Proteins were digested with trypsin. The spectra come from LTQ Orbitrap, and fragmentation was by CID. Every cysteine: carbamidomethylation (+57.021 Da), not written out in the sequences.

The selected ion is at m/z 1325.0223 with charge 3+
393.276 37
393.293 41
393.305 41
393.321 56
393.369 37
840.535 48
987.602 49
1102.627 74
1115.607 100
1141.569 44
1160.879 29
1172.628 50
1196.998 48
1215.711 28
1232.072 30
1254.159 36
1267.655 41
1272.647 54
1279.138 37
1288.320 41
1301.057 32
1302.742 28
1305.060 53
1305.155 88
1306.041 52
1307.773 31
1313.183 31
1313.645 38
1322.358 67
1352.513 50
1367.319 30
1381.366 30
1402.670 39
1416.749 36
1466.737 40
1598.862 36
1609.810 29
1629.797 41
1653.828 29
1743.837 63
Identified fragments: none
Rank 1: unidentified